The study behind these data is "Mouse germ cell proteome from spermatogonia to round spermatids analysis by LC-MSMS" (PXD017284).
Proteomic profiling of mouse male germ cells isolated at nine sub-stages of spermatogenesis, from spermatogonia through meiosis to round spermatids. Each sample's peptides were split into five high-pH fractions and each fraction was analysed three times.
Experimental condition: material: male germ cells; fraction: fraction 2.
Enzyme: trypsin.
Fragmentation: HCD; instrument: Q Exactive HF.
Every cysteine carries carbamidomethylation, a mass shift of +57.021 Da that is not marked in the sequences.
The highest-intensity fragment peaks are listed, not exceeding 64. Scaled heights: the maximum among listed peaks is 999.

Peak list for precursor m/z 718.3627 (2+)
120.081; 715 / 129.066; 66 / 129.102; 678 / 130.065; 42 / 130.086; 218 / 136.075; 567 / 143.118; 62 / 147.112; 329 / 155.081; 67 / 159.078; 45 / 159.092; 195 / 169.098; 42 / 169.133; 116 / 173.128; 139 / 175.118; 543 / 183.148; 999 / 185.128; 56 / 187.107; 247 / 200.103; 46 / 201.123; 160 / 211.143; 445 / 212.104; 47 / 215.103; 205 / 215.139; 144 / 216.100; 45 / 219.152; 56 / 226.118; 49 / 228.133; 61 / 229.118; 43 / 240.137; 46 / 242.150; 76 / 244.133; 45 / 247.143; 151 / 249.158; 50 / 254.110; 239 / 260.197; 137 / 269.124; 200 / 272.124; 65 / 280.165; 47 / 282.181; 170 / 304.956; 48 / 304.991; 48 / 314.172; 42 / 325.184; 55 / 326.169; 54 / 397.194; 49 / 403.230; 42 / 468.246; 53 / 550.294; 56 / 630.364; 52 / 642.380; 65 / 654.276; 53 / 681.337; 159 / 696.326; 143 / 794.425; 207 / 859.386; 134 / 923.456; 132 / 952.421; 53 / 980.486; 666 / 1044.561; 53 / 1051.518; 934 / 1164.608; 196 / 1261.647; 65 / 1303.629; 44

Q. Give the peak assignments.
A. 175.118 y1 +R | 403.230 y3 +VE | 550.294 y4 +F | 681.337 y5 +M | 794.425 y6 +L | 923.456 y7 +E | 980.486 y8 +G | 1051.518 y9 +A | 1164.608 y10 +I | 1261.647 y11 +P | 272.124 b3 +SSP | 254.110 b3-18 | 244.133 a3 | 242.150 int(IAG) | 282.181 int(PIA) | 468.246 int(PIAGE) | 120.081 imm(F)

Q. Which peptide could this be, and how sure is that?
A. SSPIAGELMFVER [99%]

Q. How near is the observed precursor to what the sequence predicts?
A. Calculation gives m/z 718.3661, hence an error of -4.8 ppm.

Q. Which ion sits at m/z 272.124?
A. The signal at m/z 272.124 is annotated b3: the first 3 residues (SSP), charge 1+.

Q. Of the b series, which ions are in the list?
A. b3.